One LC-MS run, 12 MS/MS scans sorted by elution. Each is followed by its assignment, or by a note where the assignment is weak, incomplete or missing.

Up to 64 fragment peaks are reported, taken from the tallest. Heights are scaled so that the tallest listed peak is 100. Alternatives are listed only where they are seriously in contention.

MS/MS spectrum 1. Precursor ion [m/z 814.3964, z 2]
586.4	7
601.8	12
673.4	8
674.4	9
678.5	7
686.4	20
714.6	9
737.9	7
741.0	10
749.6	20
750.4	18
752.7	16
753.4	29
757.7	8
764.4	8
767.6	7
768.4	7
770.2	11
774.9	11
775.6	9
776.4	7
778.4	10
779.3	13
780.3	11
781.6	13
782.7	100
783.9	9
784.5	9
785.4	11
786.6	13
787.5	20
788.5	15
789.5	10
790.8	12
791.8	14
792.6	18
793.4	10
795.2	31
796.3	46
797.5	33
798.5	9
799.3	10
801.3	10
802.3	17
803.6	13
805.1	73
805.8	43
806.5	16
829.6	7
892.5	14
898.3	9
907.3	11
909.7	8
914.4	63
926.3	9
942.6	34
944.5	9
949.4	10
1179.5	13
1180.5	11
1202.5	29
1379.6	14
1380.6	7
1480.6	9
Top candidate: ERYEIEETETVTK as its M+1 isotope
Probability correct: 45%
Alternative assignments: something else (prob. 55%)
Annotation: 678.5 y6, 749.6 y12++, 949.4 b7, 1179.5 b9, 1379.6 b11, 1480.6 b12, 673.4 b5-H2O, 674.4 b5-NH3, 802.3 b6-H2O, 805.1 parent-H2O++, 805.8 parent-NH3++, 1180.5 b9 13C, 1380.6 b11 13C

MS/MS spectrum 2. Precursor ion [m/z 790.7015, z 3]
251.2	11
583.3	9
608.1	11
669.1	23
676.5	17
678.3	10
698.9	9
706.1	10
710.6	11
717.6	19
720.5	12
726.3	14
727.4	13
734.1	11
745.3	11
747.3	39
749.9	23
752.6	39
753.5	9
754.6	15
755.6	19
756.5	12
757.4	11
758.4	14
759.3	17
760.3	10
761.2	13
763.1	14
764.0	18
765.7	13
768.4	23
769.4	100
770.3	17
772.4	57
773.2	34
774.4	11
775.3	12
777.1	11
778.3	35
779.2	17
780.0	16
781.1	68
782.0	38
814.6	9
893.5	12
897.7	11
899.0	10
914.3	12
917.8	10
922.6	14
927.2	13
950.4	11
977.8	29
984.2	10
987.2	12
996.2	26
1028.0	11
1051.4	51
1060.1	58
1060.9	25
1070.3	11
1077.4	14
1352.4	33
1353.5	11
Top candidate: LHQFFRDM(ox)DDEESWIKEK as its M+1 isotope
Probability correct: 35%
Alternative assignments: something else (prob. 65%)
Annotation: 922.6 y14++, 996.2 y15++, 1060.1 y16++, 251.2 b2, 726.3 b11++, 927.2 b14++, 698.9 b16+++, 772.4 y6-H2O, 917.8 b14-H2O++, 773.2 y6-H2O 13C

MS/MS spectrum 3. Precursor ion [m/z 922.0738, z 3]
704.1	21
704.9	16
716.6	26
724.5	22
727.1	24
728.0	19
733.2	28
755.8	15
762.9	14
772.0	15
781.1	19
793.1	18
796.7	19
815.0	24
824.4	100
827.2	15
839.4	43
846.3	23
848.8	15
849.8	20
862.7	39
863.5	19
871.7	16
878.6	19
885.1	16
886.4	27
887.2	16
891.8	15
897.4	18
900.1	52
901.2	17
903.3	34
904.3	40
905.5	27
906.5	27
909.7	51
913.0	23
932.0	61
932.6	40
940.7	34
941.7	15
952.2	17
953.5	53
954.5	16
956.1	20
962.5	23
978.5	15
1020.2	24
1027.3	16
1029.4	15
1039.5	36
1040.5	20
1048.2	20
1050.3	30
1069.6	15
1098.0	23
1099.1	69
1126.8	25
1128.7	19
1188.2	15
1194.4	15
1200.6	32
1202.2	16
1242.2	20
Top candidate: HSVNNPYSQFQEEYSLDDVM(ox)TSR as its M+2 isotope
Probability correct: 90%
Alternative assignments: none in contention
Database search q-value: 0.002; Protein's organism: Equus caballus; Residues whose order the peaks leave open: H1-S8, Q9-E12, S15-L16, D18-M20, T21-R23
Annotation: 724.5 y6, 839.4 y7, 1039.5 y9, 932.6 y15++, 716.6 b12++, 781.1 b13++, 862.7 b14++, 962.5 b16++, 1020.2 b17++, 1200.6 b20++, 1040.5 y9 13C

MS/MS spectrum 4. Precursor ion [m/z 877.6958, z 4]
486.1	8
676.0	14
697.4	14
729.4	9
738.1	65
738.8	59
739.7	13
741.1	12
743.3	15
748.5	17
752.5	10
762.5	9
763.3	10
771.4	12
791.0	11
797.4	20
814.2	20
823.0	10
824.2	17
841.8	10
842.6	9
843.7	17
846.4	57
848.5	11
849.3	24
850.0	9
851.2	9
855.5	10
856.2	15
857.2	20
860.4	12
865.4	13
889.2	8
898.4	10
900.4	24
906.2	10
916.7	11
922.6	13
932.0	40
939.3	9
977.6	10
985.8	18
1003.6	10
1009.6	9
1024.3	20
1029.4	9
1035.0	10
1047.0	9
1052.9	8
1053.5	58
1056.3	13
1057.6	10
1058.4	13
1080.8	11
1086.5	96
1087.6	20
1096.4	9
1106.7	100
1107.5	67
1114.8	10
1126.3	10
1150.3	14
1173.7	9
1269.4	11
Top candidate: IHVSDQELQSANASVDDSRLEELKATLPSPEK as its M+1 isotope
Probability correct: 90%
Alternative assignments: none in contention
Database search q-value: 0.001; Protein's organism: Equus caballus; Residues whose order the peaks leave open: I1-H2, S4-L8, Q9-A11, N12-A13, V15-L23, K24-A25, T26-K32
Annotation: 771.4 y7, 1057.6 y19++, 1150.3 y21++, 1053.5 y29+++, 1086.5 y30+++, 922.6 b8, 697.4 b13++, 741.1 b14++, 1269.4 b23++, 846.4 b23+++

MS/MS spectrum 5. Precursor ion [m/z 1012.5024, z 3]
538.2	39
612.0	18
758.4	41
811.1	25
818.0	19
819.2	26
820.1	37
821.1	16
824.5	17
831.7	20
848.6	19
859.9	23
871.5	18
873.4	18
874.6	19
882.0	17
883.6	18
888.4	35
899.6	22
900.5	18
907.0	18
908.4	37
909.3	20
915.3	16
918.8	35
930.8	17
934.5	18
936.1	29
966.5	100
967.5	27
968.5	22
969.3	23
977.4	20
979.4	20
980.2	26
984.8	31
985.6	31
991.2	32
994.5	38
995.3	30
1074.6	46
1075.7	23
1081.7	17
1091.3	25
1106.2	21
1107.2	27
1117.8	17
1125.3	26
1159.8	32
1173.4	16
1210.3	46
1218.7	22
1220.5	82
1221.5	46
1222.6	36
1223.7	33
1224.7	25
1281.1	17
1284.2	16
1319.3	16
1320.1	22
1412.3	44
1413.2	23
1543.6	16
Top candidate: VLGEAM(ox)TGISQNAKN(deam)GNLPEFGEAIATASK
Probability correct: 50%
Alternative assignments: VLGEAM(ox)TGISQN(deam)AKNGNLPEFGEAIATASK (prob. 15%); VLGEAM(ox)TGISQ(deam)NAKNGNLPEFGEAIATASK (prob. 15%); VLGEAM(ox)TGISQNAKNGN(deam)LPEFGEAIATASK (prob. 5%)
Protein's organism: Equus caballus
Annotation (best match): 994.5 y10, 1220.5 y12, 874.6 y17++, 1074.6 y21++, 1159.8 y23++, 1210.3 y24++, 1319.3 y26++, 1412.3 y28++, 888.4 b9, 908.4 b18++, 899.6 b18-H2O++, 995.3 y10 13C, 1221.5 y12 13C

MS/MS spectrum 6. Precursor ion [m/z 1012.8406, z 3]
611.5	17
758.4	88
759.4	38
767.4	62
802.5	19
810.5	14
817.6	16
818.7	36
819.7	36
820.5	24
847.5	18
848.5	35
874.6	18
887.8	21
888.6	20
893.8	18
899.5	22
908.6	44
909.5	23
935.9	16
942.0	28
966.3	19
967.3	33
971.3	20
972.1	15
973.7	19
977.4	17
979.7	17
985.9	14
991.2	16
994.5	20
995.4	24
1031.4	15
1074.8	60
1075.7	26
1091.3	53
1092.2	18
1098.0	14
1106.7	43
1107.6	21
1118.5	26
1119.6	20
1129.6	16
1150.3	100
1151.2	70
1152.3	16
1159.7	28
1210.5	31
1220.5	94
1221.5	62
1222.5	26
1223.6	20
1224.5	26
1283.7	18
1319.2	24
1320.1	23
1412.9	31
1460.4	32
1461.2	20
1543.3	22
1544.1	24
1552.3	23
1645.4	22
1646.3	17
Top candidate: VLGEAM(ox)TGISQNAKN(deam)GNLPEFGEAIATASK as its M+1 isotope
Probability correct: 45%
Alternative assignments: VLGEAM(ox)TGISQNAKNGN(deam)LPEFGEAIATASK as its M+1 isotope (prob. 5%); VLGEAM(ox)TGISQN(deam)AKNGNLPEFGEAIATASK as its M+1 isotope (prob. 5%); something else (prob. 45%)
Annotation (best match): 847.5 y9, 994.5 y10, 1220.5 y12, 810.5 y16++, 874.6 y17++, 967.3 y19++, 1031.4 y20++, 1074.8 y21++, 1159.7 y23++, 1210.5 y24++, 1283.7 y25++, 1319.2 y26++, 942.0 y28+++, 979.7 y29+++, 908.6 b18++, 977.4 y10-NH3, 899.5 b18-H2O++, 1221.5 y12 13C

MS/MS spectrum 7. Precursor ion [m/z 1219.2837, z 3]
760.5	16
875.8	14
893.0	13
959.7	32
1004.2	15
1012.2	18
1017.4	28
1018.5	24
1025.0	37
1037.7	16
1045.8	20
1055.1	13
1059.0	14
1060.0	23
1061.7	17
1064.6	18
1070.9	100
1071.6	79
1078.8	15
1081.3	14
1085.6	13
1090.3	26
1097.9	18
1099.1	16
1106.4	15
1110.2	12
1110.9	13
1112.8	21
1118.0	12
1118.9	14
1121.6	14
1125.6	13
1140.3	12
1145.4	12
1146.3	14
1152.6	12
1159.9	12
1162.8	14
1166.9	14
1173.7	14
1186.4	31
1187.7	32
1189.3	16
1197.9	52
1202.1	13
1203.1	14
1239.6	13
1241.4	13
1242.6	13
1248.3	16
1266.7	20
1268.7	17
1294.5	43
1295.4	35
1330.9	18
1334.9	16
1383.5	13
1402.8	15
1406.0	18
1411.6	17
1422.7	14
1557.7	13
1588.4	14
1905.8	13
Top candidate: APSVANVGSHC(cam)DLSLKIPEISIQDM(ox)TAQVTSPSGK as its M+2 isotope
Probability correct: 25%
Alternative assignments: something else (prob. 75%)
Annotation: 1173.7 y22++, 1557.7 y29++, 1162.8 y33+++, 875.8 b17++, 1266.7 b24++

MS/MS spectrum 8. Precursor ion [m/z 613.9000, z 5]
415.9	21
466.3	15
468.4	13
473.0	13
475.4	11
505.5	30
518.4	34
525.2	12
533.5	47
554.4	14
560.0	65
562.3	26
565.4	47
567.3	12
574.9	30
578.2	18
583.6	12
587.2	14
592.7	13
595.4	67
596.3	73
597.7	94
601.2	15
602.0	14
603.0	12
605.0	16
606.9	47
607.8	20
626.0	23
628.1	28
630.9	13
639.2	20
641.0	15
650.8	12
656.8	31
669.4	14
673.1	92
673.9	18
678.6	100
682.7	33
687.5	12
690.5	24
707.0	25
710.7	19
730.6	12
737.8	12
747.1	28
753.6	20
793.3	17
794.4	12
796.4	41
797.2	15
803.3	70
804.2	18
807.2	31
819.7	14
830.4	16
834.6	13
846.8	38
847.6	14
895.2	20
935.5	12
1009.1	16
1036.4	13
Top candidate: TAADHHTITHPGTGEVYVELQELVM(ox)DGK as its M+1 isotope
Probability correct: 80%
Alternative assignments: something else (prob. 20%)
Annotation: 466.3 y4, 565.4 y5, 678.6 y6, 807.2 y7, 935.5 y8, 834.6 y14++, 895.2 b17++, 1009.1 b19++, 673.1 b19+++, 468.4 y8++ or a5

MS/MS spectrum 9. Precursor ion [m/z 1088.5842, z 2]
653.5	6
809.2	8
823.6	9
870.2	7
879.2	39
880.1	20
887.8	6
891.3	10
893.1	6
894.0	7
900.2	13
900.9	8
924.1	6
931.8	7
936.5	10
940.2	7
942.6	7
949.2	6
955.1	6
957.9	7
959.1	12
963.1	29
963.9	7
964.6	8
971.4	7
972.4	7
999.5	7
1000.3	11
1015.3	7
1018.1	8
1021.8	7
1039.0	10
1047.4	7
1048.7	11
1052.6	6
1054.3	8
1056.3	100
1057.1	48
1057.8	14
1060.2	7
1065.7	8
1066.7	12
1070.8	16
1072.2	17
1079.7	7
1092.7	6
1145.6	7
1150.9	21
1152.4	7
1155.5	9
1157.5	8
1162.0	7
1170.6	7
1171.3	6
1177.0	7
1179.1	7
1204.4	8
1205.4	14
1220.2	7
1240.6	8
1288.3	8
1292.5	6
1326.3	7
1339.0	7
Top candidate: no peptide assigned

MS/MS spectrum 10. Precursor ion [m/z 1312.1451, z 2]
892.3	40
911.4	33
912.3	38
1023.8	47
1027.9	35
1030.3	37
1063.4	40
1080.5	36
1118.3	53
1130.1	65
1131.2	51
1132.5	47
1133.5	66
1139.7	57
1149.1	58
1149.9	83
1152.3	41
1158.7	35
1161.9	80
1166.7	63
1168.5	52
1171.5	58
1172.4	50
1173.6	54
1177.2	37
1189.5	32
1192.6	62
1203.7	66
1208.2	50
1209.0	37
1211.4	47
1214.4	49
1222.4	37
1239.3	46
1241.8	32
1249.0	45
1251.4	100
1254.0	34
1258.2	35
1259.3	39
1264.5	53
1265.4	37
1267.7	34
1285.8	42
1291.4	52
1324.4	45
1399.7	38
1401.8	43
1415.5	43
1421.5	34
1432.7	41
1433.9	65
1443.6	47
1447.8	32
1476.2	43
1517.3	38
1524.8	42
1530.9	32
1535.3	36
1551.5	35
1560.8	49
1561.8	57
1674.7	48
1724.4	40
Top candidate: SQVM(ox)DEATALQLQEGLTSIEEVSK as its M+1 isotope
Probability correct: 30%
Alternative assignments: DIQMTQTPSSLSASLGDRVTISC(cam)R (prob. 25%); something else (prob. 45%)
Annotation (best match): 892.3 y8, 1432.7 y13, 1560.8 y14 or b14

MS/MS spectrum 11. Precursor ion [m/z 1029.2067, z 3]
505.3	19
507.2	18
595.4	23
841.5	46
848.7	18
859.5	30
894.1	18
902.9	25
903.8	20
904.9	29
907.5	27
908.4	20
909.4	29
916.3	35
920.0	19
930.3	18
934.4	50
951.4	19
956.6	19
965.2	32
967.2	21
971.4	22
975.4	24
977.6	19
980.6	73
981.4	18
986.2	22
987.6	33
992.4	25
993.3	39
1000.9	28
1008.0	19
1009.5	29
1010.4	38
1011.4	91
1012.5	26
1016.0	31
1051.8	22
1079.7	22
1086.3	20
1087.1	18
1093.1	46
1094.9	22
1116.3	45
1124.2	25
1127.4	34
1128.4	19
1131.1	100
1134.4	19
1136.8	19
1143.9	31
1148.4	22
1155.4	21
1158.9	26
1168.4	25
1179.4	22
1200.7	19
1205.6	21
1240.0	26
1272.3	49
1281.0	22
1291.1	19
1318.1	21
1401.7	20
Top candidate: EIADLGEALATAVIPQWQKDEFRENLK as its M+1 isotope
Probability correct: 90%
Alternative assignments: none in contention
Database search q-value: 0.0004; Protein's organism: Equus caballus; Residues whose order the peaks leave open: I2-L5, G6-E7, P15-K27
Annotation: 859.5 y13++, 916.3 y14++, 1000.9 y16++, 1051.8 y17++, 1087.1 y18++, 1143.9 y19++, 1179.4 y20++, 1272.3 y22++, 848.7 y22+++, 986.2 y26+++, 1155.4 b12, 1131.1 b21-H2O++

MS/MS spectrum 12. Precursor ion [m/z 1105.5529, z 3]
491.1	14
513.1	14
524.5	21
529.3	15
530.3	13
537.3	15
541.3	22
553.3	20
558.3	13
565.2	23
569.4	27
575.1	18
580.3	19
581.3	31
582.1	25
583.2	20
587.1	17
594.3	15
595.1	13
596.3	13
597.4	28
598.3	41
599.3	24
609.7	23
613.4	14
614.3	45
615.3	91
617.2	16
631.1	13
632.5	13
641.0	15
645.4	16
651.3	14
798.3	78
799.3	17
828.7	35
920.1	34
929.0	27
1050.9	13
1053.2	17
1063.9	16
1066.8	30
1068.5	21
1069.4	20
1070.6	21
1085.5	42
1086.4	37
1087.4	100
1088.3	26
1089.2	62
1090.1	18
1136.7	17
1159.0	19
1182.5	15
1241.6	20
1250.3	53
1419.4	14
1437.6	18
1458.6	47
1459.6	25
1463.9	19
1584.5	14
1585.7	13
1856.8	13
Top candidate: AATAPLLEAVDNLSAFASNPEFSSIPAQISPEG
Probability correct: 60%
Alternative assignments: something else (prob. 40%)
Annotation: 798.3 y8, 1085.5 y11, 1458.6 y14, 1437.6 b15, 828.7 b17++, 1856.8 b19, 929.0 b19++, 1159.0 b23++, 1463.9 b29++, 1068.5 y11-NH3, 920.1 b19-H2O++, 1250.3 b25-H2O++, 799.3 y8 13C, 1459.6 y14 13C

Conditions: Organism of origin: Equus caballus. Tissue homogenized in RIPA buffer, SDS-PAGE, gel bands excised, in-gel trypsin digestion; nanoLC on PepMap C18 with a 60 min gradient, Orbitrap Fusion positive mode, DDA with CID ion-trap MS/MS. Enzyme: trypsin. Spectrometer: Orbitrap Fusion. The fragment scans are low resolution (about ±0.5 m/z).